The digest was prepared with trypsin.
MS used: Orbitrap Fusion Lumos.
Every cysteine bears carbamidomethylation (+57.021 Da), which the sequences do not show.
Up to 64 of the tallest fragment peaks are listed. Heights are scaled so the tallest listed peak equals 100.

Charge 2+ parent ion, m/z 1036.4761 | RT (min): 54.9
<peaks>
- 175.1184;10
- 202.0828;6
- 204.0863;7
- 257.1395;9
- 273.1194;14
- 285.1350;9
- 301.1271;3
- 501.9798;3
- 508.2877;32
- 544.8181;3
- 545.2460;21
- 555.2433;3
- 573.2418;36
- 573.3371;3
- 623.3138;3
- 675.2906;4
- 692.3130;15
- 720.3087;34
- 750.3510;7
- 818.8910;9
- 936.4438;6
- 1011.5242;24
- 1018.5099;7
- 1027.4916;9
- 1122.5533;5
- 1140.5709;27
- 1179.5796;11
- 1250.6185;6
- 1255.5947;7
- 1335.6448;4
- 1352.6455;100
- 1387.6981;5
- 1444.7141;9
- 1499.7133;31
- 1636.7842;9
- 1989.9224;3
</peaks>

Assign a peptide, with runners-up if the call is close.
SNAYHFPDEPYKDGYIR
Estimated probability: 99%
Other possibilities: nothing close

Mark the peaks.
{"1352.6455": "y11", "573.2418": "b5", "720.3087": "b6", "508.2877": "y4", "1499.7133": "y12", "1140.5709": "y9", "1011.5242": "y8", "545.2460": "a5", "692.3130": "a6", "273.1194": "b3", "175.1184": "y1", "285.1350": "int HF", "1636.7842": "y13", "257.1395": "int HF-CO", "818.8910": "y13^2", "1255.5947": "y10", "202.0828": "b2", "1122.5533": "y9-H2O", "301.1271": "int YH", "623.3138": "y5"}